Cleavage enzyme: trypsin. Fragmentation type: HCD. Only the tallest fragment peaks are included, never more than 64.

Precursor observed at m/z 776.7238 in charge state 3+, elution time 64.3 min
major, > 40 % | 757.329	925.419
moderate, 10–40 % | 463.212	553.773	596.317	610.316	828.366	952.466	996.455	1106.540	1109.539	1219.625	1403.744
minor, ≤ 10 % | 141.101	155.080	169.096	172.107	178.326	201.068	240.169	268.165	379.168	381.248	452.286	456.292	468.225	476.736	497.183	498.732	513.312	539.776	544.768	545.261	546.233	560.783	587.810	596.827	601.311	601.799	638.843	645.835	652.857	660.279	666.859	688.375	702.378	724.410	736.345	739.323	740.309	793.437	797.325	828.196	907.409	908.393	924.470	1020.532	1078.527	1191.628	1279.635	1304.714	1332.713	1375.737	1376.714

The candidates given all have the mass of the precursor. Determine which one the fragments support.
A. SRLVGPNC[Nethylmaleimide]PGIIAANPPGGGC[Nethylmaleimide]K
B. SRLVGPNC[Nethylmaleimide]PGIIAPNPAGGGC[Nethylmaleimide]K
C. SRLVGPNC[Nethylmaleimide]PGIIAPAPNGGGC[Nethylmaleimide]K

C fits best.

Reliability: 99%
Labelled peaks: 141.101 (internal AP-CO); 155.080 (internal GP); 169.096 (internal AP); 268.165 (internal PGI); 379.168 (y7 2+); 381.248 (internal PGII); 452.286 (internal PGIIA); 456.292 (b4); 463.212 (y9 2+); 468.225 (b8-NH3 2+); 476.736 (b8 2+); 497.183 (internal GPNC[Nethylmaleimide]); 498.732 (y10 2+); 513.312 (b5); 544.768 (b10-H2O 2+); 545.261 (b10-NH3 2+); 546.233 (y5); 553.773 (b10 2+); 601.311 (b11-H2O 2+); 601.799 (b11-NH3 2+); 610.316 (b11 2+); 660.279 (y6); 666.859 (b12 2+); 702.378 (b13 2+); 724.410 (b7); 740.309 (y7-NH3); 757.329 (y7); 828.366 (y8); 908.393 (y9-NH3); 924.470 (a8); 925.419 (y9); 952.466 (b8); 996.455 (y10); 1106.540 (b10); 1109.539 (y11); 1191.628 (a11); 1219.625 (b11); 1279.635 (y13); 1304.714 (a12); 1332.713 (b12); 1403.744 (b13)